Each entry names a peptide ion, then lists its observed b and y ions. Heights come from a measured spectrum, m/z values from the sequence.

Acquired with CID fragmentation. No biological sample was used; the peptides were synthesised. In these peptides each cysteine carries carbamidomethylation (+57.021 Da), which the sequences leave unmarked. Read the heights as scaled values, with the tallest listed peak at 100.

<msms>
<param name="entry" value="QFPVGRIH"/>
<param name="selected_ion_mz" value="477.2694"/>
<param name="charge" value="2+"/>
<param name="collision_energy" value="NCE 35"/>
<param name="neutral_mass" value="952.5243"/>
<peak_mz>156.077 269.161 276.134 339.706 343.193 373.187 399.735 413.240 425.262 482.283 581.352 678.405 685.378 798.462</peak_mz>
<i>23 4 30 30 1 2 9 8 5 6 6 100 3 17</i>
<ann>"y1" "y2" "b2" "y6++" "b6++" "b3" "b7++" "y7++" "y3" "y4" "y5" "y6" "b6" "b7"</ann>
</msms>

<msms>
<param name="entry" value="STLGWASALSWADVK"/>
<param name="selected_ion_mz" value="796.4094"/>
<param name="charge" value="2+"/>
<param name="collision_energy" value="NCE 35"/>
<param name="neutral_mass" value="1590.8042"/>
<peak_mz>246.181 359.193 361.208 432.245 524.277 545.272 616.309 617.317 618.325 645.828 702.370 703.341 705.357 752.893 774.378 818.441 887.462 889.478 974.494 976.510 1047.547 1160.573 1231.611 1233.626 1290.648 1346.638 1403.732 1445.706</peak_mz>
<i>7 4 14 13 2 16 17 8 33 3 27 9 71 6 21 40 19 33 13 78 100 6 12 18 20 11 2 13</i>
<ann>"y2" "b4" "y3" "y4" "y10++" "b5" "b6" "y11++" "y5" "y12++" "y13++" "b7" "y6" "y14++" "b8" "y7" "b9" "y8" "b10" "y9" "y10" "b11" "b12" "y11" "y12" "b13" "y13" "b14"</ann>
</msms>

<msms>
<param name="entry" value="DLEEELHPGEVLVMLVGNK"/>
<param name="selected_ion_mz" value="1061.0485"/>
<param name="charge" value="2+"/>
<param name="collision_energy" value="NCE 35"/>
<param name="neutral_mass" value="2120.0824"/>
<peak_mz>318.177 417.246 487.203 530.330 616.246 661.370 696.887 729.330 730.867 753.429 760.439 796.387 817.950 852.929 866.389 873.523 882.472 930.974 946.993 963.442 972.591 987.996 1003.535 1020.463 1101.634 1149.506 1158.655 1248.574 1255.708 1361.658 1392.767 1460.727 1505.851 1591.767 1634.893 1704.851 1803.920 1860.941</peak_mz>
<i>2 4 1 4 7 8 4 10 5 2 3 4 4 3 37 9 6 2 3 3 5 4 18 6 2 4 8 6 100 5 22 11 4 7 2 6 8 2</i>
<ann>"y3" "y4" "b4" "y5" "b5" "y6" "y13++" "b6" "b13++" "y14++" "y7" "b14++" "y15++" "b15++" "b7" "y8" "y16++" "b17++" "y17++" "b8" "y9" "b18++" "y18++" "b9" "y10" "b10" "y11" "b11" "y12" "b12" "y13" "b13" "y14" "b14" "y15" "b15" "b16" "b17"</ann>
</msms>

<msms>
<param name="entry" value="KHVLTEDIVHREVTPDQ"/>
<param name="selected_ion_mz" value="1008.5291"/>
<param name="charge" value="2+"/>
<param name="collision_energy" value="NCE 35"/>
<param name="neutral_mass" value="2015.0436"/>
<peak_mz>359.156 365.230 460.204 468.761 478.314 540.775 579.361 586.825 597.317 664.875 688.315 708.404 729.397 769.876 778.931 823.431 826.418 829.455 844.416 875.952 877.981 935.495 936.515 944.482 981.475 1035.583 1080.543 1172.642 1193.627 1308.654 1328.743 1437.697 1457.786 1538.745 1556.854 1651.829 1657.902 1750.897</peak_mz>
<i>10 2 8 1 2 2 3 1 2 2 3 5 7 4 22 14 7 39 24 9 9 100 57 69 24 10 10 9 13 6 5 5 5 5 16 5 5 4</i>
<ann>"y3" "b3" "y4" "b8++" "b4" "y9++" "b5" "b10++" "y10++" "b11++" "y6" "b6" "b12++" "y13++" "b13++" "b7" "y14++" "b14++" "y7" "y15++" "b15++" "b16++" "b8" "y16++" "y8" "b9" "y9" "b10" "y10" "y11" "b11" "y12" "b12" "y13" "b13" "y14" "b14" "y15"</ann>
</msms>

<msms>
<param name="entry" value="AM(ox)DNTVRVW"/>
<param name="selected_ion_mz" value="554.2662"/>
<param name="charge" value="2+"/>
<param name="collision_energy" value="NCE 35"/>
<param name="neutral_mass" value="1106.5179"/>
<peak_mz>205.097 219.080 304.166 330.695 334.107 402.687 445.230 448.150 452.221 460.267 518.748 559.335 648.266 660.383 774.426 804.367 889.453 903.435</peak_mz>
<i>43 17 39 2 11 35 2 12 45 96 17 22 19 25 20 63 81 100</i>
<ann>"y1" "b2" "y2" "y5++" "b3" "b7++" "y7++" "b4" "b8++" "y3" "y8++" "y4" "b6" "y5" "y6" "b7" "y7" "b8"</ann>
</msms>

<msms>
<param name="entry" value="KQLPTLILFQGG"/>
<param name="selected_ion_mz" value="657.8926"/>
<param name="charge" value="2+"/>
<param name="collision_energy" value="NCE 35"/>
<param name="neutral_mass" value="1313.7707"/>
<peak_mz>257.161 261.119 370.245 397.760 408.188 454.302 467.298 521.272 527.837 568.345 591.866 620.377 634.356 681.429 747.440 794.513 848.488 907.598 945.540 1054.666 1058.625 1182.724</peak_mz>
<i>1 12 19 2 16 6 1 57 17 12 29 18 17 20 4 100 2 50 31 24 4 1</i>
<ann>"b2" "y3" "b3" "b7++" "y4" "b8++" "b4" "y5" "b9++" "b5" "b10++" "b11++" "y6" "b6" "y7" "b7" "y8" "b8" "y9" "b9" "y10" "b10"</ann>
</msms>

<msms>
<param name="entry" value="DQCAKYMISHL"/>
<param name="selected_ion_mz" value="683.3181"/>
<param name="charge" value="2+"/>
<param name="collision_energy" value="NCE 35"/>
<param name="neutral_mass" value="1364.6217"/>
<peak_mz>244.093 269.161 300.662 356.193 382.194 383.663 404.123 449.183 469.277 475.161 481.760 505.725 549.241 561.775 600.317 603.255 617.771 625.805 763.381 766.319 891.476 897.359 962.513 1010.443 1097.475 1122.543 1234.534</peak_mz>
<i>4 4 6 5 1 3 3 2 5 3 5 3 1 23 11 27 100 57 7 4 5 4 5 8 6 11 1</i>
<ann>"b2" "y2" "y5++" "y3" "y6++" "b6++" "b3" "b7++" "y4" "b4" "y8++" "b8++" "b9++" "y9++" "y5" "b5" "b10++" "y10++" "y6" "b6" "y7" "b7" "y8" "b8" "b9" "y9" "b10"</ann>
</msms>

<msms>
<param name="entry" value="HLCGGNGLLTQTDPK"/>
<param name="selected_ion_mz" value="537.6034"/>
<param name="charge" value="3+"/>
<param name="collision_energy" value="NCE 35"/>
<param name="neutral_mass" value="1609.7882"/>
<peak_mz>230.624 244.166 251.150 294.653 320.137 345.177 348.648 359.193 401.719 405.190 411.181 458.261 460.240 461.732 486.772 512.256 525.224 572.304 576.285 588.299 600.815 626.809 639.267 680.830 684.322 689.346 696.288 732.849 802.430 809.372 922.456 1023.504</peak_mz>
<i>4 92 11 6 3 21 27 42 48 96 3 11 30 100 4 54 10 3 8 20 1 66 8 6 75 87 52 17 97 59 20 1</i>
<ann>"y4++" "y2" "b2" "y5++" "b6++" "y6++" "b7++" "y3" "y7++" "b8++" "b3" "y8++" "y4" "b9++" "y9++" "b10++" "b5" "y11++" "b11++" "y5" "y12++" "b12++" "b6" "y13++" "b13++" "y6" "b7" "b14++" "y7" "b8" "b9" "b10"</ann>
</msms>